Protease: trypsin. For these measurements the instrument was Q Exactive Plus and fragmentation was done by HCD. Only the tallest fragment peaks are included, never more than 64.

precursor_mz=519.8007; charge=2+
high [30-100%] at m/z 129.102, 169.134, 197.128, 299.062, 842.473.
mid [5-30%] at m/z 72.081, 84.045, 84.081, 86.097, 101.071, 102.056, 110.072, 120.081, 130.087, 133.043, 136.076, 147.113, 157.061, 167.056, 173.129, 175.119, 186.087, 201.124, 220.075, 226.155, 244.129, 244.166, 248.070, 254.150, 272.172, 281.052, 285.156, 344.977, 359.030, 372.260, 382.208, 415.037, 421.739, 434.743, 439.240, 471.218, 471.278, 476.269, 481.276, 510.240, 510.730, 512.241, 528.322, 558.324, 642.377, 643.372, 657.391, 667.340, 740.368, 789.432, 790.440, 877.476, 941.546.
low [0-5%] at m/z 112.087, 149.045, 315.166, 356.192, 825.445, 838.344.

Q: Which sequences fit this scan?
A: PVGQVADKPK
Posterior probability: 0.99

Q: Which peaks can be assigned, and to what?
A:
169.134  a2
842.473  y8
129.102  y1-H2O
197.128  b2
244.166  y2
84.081  Imm-K-NH3
657.391  y6
558.324  y5
372.260  y3
382.208  b4
941.546  y9
72.081  Imm-V
285.156  VGQ internal
147.113  y1
186.087  GQ internal
226.155  a3
84.045  Imm-Q-NH3
254.150  b3
130.087  y1-NH3
667.340  b7
101.071  Imm-Q
244.129  DK internal
481.276  b5
471.278  y9 2+
421.739  y8 2+
825.445  y8-NH3
315.166  ADK internal
356.192  GQVA internal

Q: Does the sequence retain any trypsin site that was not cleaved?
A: Missed cleavages: none.

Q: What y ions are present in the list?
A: y1, y2, y3, y5, y6, y8 and y9.

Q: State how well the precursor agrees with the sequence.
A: The error is -0.1 ppm, given a calculated m/z of 519.8007.